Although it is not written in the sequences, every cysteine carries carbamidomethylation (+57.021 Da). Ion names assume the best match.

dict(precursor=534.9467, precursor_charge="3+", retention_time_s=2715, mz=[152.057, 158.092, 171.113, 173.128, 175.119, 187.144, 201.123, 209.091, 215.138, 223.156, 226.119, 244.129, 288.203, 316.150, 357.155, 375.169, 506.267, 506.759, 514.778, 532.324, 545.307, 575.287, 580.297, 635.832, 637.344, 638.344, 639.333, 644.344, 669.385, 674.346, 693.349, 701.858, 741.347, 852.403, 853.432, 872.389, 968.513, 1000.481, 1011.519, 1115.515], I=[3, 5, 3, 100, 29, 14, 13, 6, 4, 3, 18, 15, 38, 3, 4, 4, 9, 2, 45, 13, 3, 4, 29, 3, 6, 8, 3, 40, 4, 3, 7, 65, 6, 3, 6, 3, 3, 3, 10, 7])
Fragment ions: 175.119 [y1 +R], 288.203 [y2 +I], 545.307 [y4 +QE], 674.346 [y5 +E], 514.778 [y8(2+) +PTR], 580.297 [y9(2+) +M], 644.344 [y10(2+) +K], 701.858 [y11(2+) +D], 201.123 [b2 +SI], 316.150 [b3 +D], 575.287 [b5 +KM], 158.092 [y1-NH3], 1011.519 [y8-NH3], 506.267 [y8-NH3(2+)], 635.832 [y10-NH3(2+)], 693.349 [y11-NH3(2+)], 173.128 [a2], 244.129 [int(DK)], 375.169 [int(DKM)], 741.347 [int(PTREQE)]
Call: SIDKMPTREQEIR - 0.99
Mods: none | Molecular formula: C66H115N21O23S | Theoretical neutral mass: 1601.8195 Da | Bonds covered: 8 of 12

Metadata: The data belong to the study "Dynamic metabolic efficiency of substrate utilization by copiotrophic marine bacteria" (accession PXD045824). Species in the dataset: Alteromonas macleodii and Ruegeria pomeroyi DSS-3. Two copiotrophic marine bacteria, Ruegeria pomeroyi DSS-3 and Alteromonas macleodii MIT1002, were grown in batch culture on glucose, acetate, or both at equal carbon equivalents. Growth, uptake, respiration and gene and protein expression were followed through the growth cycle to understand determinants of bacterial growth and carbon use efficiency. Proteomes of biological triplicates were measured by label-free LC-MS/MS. Sample conditions: strain: DSS-3; material: cells; medium: glucose + acetate. Peptides were generated by digestion with trypsin. Instrument | Orbitrap Fusion.